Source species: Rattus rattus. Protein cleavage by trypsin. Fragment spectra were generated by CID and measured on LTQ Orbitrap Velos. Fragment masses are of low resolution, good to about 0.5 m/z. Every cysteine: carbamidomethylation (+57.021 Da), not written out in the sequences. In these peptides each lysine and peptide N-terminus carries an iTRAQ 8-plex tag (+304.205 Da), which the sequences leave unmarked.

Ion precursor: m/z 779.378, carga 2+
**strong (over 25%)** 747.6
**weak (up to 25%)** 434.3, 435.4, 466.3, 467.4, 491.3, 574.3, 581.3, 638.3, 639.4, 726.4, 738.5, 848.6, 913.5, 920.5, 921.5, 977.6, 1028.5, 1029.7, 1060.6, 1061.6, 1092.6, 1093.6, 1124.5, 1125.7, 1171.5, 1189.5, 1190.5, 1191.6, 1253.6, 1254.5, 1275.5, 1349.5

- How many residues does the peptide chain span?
  10 amino acid residues.

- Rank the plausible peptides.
  EGM(+15.99)PLEDYQR
Reliability: high

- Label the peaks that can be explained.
  466.3 y3
920.5 y7
434.3 b1
1124.5 y9
921.5 y7 13C
638.3 b3
581.3 y4
1092.6 b7
491.3 b2
467.4 y3 13C
1093.6 b7 13C
977.6 b6
639.4 b3 13C
435.4 b1 13C

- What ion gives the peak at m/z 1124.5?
  m/z 1124.5 corresponds to y9, i.e. the last 9 residues (GMPLEDYQR), charge 1+.

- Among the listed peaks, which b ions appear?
  b1, b2, b3, b6 and b7.

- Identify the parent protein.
  mRNA export factor GLE1 (Gle1, Q4KLN4, Rattus norvegicus), residues 540 to 549.